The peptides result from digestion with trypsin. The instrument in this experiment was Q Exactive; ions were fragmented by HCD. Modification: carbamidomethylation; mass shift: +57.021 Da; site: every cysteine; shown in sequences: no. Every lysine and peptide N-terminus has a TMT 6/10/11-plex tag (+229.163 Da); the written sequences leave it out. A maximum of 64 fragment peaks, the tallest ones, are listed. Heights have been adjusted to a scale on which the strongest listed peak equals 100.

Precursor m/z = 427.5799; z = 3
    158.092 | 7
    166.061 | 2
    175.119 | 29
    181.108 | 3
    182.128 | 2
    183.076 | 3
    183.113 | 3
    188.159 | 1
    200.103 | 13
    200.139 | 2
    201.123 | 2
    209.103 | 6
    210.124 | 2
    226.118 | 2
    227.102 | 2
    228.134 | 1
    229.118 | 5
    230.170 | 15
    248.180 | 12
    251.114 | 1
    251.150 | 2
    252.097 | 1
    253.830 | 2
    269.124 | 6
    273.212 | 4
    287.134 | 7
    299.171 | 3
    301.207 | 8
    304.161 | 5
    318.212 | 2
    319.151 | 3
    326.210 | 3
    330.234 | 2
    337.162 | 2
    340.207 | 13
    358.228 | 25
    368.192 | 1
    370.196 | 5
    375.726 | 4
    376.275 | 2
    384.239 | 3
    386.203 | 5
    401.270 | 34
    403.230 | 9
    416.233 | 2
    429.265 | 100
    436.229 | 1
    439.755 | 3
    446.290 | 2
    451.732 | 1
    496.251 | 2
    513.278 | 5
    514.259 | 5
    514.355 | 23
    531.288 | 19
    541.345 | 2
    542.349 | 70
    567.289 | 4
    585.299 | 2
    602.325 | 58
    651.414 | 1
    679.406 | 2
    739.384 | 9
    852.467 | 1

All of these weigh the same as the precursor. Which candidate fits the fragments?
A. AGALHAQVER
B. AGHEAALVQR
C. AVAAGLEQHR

The answer is A. Compare the matched b and y ions: 16 for A, 3 for B and 5 for C.

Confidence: high
Peak labels:
ion	m/z
b3	429.265
b4	542.349
y5	602.325
a3	401.270
y1	175.119
b2	358.228
a4	514.355
y4	531.288
whole tag	230.170
int(AQ)	200.103
b5++	340.207
y3	403.230
y6	739.384
b1	301.207
y1-NH3	158.092
y2-NH3	287.134
int(HA)	209.103
y6++	370.196
y4-H2O	513.278
y2	304.161
y3-NH3	386.203
y4-NH3	514.259
int(VE)	229.118
b6++	375.726
a1	273.212
int(HA-CO)	181.108
int(AQV)	299.171
b7++	439.755
int(QV-CO)	200.139
y5-NH3	585.299
a2	330.234
int(VE-CO)	201.123
int(LH)	251.150
int(HAQ)	337.162
b5	679.406
y7	852.467
int(HAQV)	436.229
a5	651.414
int(QV)	228.134